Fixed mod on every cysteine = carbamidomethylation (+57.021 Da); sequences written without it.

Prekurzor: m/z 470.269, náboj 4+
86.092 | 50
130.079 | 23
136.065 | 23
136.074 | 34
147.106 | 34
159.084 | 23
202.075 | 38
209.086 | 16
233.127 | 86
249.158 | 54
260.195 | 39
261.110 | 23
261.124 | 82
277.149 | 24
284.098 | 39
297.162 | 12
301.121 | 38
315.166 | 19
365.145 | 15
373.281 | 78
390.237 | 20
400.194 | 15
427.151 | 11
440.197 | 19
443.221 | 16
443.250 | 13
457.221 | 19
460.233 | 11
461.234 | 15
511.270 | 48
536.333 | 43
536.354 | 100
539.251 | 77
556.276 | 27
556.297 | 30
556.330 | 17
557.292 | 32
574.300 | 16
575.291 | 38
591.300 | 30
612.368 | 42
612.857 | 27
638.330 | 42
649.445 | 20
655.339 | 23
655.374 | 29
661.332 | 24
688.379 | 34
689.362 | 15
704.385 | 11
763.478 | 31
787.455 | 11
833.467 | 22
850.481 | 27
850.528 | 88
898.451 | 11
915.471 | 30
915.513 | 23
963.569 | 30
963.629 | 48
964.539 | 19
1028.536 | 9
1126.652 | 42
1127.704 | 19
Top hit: VGVWNVPYISNIYLIK (0.99)
PTMs: none | Cleavages seen: 8 of 15 | Organism: Homo sapiens | Measured neutral mass: 1877.047 Da | Order taken from the database: V1-N5, V6-P7, N11-I12, I15-K16
Interpreted peaks: 260.195 (y2), 373.281 (y3), 536.354 (y4), 763.478 (y6), 963.569 (y8), 1126.652 (y9), 556.297 (b5), 915.471 (b8), 1028.536 (b9), 833.467 (y7-NH3), 539.251 (b5-NH3), 638.330 (b6-NH3), 898.451 (b8-NH3), 315.166 (internal ISN), 390.237 (internal IYL), 457.221 (internal GVWN), 136.074 (Y immonium)

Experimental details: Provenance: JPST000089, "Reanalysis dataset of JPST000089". Taxonomy: Homo sapiens. Experimental condition: strain: TIG-120; material: dermal fibroblast cells. Protease for the digest: trypsin. Source instrument: TripleTOF 5600.